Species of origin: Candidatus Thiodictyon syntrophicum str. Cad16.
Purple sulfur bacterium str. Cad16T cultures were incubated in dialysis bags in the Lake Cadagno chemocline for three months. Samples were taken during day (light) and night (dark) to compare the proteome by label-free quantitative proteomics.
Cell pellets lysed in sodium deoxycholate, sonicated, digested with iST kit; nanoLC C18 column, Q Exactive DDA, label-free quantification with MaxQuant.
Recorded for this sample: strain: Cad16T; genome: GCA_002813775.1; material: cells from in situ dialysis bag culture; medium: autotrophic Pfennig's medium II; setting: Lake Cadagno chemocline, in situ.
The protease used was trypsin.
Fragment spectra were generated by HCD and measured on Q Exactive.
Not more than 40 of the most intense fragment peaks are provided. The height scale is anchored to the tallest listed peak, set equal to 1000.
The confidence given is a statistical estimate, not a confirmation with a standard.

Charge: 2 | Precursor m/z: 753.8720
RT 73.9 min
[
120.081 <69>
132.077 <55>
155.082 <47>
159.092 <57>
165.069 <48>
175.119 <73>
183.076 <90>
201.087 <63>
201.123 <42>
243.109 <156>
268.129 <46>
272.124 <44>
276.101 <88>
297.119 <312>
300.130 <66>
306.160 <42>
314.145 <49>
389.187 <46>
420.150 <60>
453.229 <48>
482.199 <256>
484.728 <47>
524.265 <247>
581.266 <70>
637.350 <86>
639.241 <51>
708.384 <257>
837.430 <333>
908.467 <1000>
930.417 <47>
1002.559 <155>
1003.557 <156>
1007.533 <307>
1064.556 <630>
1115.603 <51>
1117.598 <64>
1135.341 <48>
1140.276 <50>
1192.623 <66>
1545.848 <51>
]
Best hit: EANQGVAEAIAFMR (99%)
Formula: C64H103N19O21S
Calculated mass: 1505.7297 Da
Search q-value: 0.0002
Source protein: Hemerythrin (THSYN_10140, A0A2K8U6Q0)
Location: 38-51
Taxon: Candidatus Thiodictyon
Measured neutral mass: 1505.729 Da
Order taken from the database: E1-A2
Peak assignments:
[
120.081 <69> <Imm-F>
132.077 <55> <unassigned>
155.082 <47> <unassigned>
159.092 <57> <unassigned>
165.069 <48> <unassigned>
175.119 <73> <y1>
183.076 <90> <b2-H2O>
201.087 <63> <b2>
201.123 <42> <unassigned>
243.109 <156> <NQ internal>
268.129 <46> <unassigned>
272.124 <44> <AEA internal>
276.101 <88> <unassigned>
297.119 <312> <b3-H2O>
300.130 <66> <NQG internal>
306.160 <42> <y2>
314.145 <49> <ANQ internal>
389.187 <46> <unassigned>
420.150 <60> <unassigned>
453.229 <48> <y3>
482.199 <256> <b5-H2O>
484.728 <47> <unassigned>
524.265 <247> <y4>
581.266 <70> <b6-H2O>
637.350 <86> <y5>
639.241 <51> <unassigned>
708.384 <257> <y6>
837.430 <333> <y7>
908.467 <1000> <y8>
930.417 <47> <unassigned>
1002.559 <155> <unassigned>
1003.557 <156> <unassigned>
1007.533 <307> <y9>
1064.556 <630> <y10>
1115.603 <51> <unassigned>
1117.598 <64> <unassigned>
1135.341 <48> <unassigned>
1140.276 <50> <unassigned>
1192.623 <66> <y11>
1545.848 <51> <unassigned>
]